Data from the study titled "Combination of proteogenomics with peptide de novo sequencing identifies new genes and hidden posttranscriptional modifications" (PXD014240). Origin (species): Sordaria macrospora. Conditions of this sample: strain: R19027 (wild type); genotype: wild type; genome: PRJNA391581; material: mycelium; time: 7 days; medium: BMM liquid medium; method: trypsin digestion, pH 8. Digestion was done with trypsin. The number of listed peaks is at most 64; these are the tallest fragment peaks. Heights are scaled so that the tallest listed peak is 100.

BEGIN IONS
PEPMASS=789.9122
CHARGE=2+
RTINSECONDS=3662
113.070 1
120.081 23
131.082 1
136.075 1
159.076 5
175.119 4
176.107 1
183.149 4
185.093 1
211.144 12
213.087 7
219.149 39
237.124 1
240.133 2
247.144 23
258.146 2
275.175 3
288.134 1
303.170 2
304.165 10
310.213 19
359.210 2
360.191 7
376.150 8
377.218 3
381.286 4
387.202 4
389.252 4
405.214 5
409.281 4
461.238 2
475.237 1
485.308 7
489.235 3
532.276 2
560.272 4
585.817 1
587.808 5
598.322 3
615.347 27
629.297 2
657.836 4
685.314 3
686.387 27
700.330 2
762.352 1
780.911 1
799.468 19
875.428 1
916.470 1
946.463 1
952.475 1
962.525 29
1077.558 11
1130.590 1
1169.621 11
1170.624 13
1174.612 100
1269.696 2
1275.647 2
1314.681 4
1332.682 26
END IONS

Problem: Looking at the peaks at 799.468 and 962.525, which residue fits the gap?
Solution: A residue mass of 163.063, that of tyrosine (Y), matches the observed gap of 163.057.

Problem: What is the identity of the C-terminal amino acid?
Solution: R (arginine).

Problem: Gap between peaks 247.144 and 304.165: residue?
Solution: The difference is 57.021, which corresponds to glycine (G), residue mass 57.021.

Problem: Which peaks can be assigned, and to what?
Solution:
120.081 F immonium
131.082 GT-CO internal
136.075 Y immonium
159.076 GT internal
175.119 y1
185.093 PD-CO internal
213.087 PD internal
219.149 a2
240.133 VGT-H2O internal
247.144 b2
258.146 VGT internal
304.165 b3
376.150 PDY internal
377.218 a4
387.202 b4-H2O
389.252 y3
405.214 b4
489.235 PDYL internal
560.272 PDYLA internal
587.808 y10^2
598.322 y5-NH3
615.347 y5
657.836 y12-H2O^2
686.387 y6
762.352 b7-H2O
780.911 parent-H2O^2
799.468 y7
875.428 b8-H2O
946.463 b9-H2O
962.525 y8
1077.558 y9
1174.612 y10
1314.681 y12-H2O
1332.682 y12

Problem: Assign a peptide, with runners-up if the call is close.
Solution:
1. FVGTPDYLAPETIR (prob. 99%)
Further peaks fit a co-eluting peptide: PLVVPGVTTNDPAVAK (2+), giving b2 211.144, b3 310.213, b4 409.281, y5 485.308, y9 916.470, y12 1169.621